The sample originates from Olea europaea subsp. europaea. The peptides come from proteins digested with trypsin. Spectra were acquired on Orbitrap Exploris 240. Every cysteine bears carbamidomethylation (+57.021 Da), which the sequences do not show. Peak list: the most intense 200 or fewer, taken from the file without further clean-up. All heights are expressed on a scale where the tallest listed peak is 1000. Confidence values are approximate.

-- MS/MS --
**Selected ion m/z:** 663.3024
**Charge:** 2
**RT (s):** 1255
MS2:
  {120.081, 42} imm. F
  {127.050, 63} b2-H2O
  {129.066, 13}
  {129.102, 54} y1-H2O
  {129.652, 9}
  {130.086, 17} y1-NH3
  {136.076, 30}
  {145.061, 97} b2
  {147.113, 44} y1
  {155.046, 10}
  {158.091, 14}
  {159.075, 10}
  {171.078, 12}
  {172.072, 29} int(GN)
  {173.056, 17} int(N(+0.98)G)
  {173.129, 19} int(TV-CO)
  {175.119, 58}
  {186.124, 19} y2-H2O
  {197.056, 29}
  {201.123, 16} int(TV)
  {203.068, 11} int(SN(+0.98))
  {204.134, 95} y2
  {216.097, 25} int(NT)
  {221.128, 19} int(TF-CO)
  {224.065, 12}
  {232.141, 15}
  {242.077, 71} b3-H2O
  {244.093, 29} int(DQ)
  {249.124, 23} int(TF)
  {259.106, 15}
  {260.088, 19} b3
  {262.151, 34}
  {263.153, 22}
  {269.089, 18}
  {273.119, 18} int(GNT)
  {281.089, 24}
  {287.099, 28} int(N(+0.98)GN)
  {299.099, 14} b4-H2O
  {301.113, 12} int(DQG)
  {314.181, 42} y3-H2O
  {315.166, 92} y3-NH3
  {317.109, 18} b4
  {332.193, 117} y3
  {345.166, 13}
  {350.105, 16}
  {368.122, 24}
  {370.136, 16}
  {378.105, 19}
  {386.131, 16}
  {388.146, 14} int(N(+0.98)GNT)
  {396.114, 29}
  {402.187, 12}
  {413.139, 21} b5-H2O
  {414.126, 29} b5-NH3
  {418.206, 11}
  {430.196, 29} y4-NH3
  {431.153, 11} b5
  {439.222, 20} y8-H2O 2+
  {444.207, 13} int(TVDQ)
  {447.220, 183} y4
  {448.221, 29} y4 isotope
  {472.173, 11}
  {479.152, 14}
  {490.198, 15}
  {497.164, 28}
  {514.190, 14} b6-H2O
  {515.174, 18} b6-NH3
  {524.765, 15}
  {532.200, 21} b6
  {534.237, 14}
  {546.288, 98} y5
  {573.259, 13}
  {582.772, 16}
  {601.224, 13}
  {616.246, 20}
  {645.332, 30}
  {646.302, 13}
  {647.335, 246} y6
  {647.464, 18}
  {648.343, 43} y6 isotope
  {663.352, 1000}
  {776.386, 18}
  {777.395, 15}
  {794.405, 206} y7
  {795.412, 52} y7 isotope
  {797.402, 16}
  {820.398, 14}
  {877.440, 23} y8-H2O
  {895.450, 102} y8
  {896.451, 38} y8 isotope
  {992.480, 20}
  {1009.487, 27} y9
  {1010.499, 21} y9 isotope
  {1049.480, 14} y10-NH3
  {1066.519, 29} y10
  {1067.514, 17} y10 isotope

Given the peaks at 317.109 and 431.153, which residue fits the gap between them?
gap=114.044; residue=asparagine (N); residue mass=114.043

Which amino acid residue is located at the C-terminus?
That is lysine (K).

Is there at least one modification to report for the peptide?
Yes, this peptide carries deamidation on N3.

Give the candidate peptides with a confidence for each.
#1 GSN(+0.98)GNTFTVDQGK	0.99

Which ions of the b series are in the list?
b2, b3, b4, b5 and b6.

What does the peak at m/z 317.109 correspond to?
Peak m/z 317.109 -> b4: the first 4 residues (GSNG), charge 1+.

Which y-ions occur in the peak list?
y1, y2, y3, y4, y5, y6, y7, y8, y9 and y10.